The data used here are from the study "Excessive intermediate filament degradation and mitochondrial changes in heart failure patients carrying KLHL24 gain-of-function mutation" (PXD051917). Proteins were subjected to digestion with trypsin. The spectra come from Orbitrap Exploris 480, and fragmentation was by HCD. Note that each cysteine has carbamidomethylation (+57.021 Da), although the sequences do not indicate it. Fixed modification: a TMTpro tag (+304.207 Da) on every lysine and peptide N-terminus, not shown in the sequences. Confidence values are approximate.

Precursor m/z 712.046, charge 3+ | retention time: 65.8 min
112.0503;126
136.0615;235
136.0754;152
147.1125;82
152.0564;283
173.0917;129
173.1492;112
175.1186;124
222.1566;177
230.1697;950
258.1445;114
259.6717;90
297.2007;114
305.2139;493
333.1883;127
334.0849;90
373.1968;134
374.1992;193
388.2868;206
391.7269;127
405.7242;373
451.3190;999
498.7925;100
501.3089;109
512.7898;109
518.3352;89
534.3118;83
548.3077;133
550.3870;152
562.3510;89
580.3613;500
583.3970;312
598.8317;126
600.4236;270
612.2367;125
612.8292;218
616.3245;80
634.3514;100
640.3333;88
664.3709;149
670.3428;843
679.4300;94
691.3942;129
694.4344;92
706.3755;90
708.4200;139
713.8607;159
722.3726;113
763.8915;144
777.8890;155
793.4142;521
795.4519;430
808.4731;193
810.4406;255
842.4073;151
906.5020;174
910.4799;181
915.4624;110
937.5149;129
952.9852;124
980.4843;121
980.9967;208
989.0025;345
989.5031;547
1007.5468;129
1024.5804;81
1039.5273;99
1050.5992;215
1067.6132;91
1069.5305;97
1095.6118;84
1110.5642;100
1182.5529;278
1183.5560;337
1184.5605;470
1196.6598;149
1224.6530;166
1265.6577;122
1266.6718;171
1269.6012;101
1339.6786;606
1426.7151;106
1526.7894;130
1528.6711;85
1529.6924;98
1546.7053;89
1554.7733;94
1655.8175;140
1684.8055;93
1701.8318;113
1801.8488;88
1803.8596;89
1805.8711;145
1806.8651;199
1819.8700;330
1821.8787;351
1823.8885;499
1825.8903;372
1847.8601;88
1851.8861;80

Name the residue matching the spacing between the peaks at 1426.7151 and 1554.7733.
Observed 128.0582, residue mass 128.0586, matched to glutamine (Q).

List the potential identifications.
- GRYEITAEDSQEK (confidence 99%)

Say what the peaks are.
451.3190 -> y1 +K; 580.3613 -> y2 +E; 708.4200 -> y3 +Q; 795.4519 -> y4 +S; 910.4799 -> y5 +D; 1039.5273 -> y6 +E; 1110.5642 -> y7 +A; 518.3352 -> b2 +GR; 259.6717 -> b2(2+); 810.4406 -> b4 +YE; 405.7242 -> b4(2+); 1024.5804 -> b6 +IT; 512.7898 -> b6(2+); 1095.6118 -> b7 +A; 548.3077 -> b7(2+); 1224.6530 -> b8 +E; 612.8292 -> b8(2+); 1339.6786 -> b9 +D; 670.3428 -> b9(2+); 1426.7151 -> b10 +S; 713.8607 -> b10(2+); 1554.7733 -> b11 +Q; 777.8890 -> b11(2+); 842.4073 -> b12(2+) +E; 562.3510 -> y2-H2O; 691.3942 -> y3-NH3; 501.3089 -> b2-NH3; 664.3709 -> b3-NH3; 793.4142 -> b4-NH3; 906.5020 -> b5-NH3; 1007.5468 -> b6-NH3; 1067.6132 -> a7; 1196.6598 -> a8; 706.3755 -> parent-NH3(3+); 136.0754 -> imm Y; 305.2139 -> cleaved tag

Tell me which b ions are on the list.
b2, b4, b6, b7, b8, b9, b10, b11 and b12.

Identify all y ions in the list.
y1, y2, y3, y4, y5, y6 and y7.